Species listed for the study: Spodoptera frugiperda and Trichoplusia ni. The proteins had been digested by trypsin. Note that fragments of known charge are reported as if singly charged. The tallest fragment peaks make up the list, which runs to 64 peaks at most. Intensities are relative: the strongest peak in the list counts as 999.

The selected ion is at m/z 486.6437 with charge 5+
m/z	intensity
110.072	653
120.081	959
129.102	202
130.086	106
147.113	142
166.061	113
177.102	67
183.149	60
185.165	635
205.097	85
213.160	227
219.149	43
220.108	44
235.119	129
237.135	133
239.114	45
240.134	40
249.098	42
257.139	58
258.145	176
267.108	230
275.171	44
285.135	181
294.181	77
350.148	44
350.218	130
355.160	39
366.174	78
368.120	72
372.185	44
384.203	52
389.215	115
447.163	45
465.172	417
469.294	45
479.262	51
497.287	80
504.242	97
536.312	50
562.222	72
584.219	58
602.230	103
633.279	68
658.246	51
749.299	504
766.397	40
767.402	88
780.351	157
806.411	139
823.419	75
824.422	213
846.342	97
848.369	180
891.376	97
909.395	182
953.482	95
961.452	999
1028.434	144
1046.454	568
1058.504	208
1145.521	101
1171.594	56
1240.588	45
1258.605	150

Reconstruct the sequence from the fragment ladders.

Given a precursor m/z of 486.6437 and a charge of 5+, the neutral mass equals 2428.182 Da.

The y ions, taken from the C-terminus, build up from water plus a proton (19.018):
y1 147.113: +128.095 = K
y2 275.171: +128.058 = Q
y3 389.215: +114.044 = N
y4 504.242: +115.027 = D
y5 633.279: +129.037 = E
y6 780.351: +147.072 = F
y7 909.395: +129.044 = E
y8 1046.454: +137.059 = H
y9 1145.521: +99.067 = V
y10 1258.605: +113.084 = L/I
Beyond the last y ion, up to the whole peptide (MH+): 1170.58 = a gap that this step does not resolve

The b series is read from the N-terminus and starts from a proton (1.007):
b2 213.160: +212.153 = a gap consistent with L/I + V
b4 497.287: +284.127 = a gap consistent with F + H
b ion 961.452: +464.165 = a gap that this step does not resolve
b ion 1058.504: +97.052 = P
b ion 1171.594: +113.090 = L/I

That gives [212.153 Da][284.127 Da][464.165 Da]PLLVHEFEDNQK; these steps do not settle the rest. Leu and Ile weigh the same, so both are written L.

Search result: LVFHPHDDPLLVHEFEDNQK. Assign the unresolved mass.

212.153: LV, 212.152 by calculation
284.127: FH, 284.127 by calculation
464.165: PHDD, 464.166 by calculation
Calculated mass 2428.181 Da; observed 2428.182 Da.

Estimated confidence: 99%
Interpreted peaks:
110.072  H immonium
120.081  F immonium
129.102  y1-H2O
130.086  y1-NH3
147.113  y1
185.165  a2
213.160  b2
235.119  internal HP
237.135  internal VH
239.114  internal HE-CO
249.098  internal HE-H2O
257.139  internal FH-CO
258.145  y2-NH3
267.108  internal HE
275.171  y2
285.135  internal FH
350.148  internal PHD
350.218  internal LVH
368.120  internal HDD
372.185  y3-NH3
384.203  internal VFH
389.215  y3
465.172  internal PHDD
469.294  a4
479.262  internal LVHE
497.287  b4
504.242  y4
562.222  internal PHDDP
633.279  y5
780.351  y6
891.376  y7-H2O
909.395  y7
961.452  b8
1028.434  y8-H2O
1046.454  y8
1058.504  b9
1145.521  y9
1171.594  b10
1240.588  y10-H2O
1258.605  y10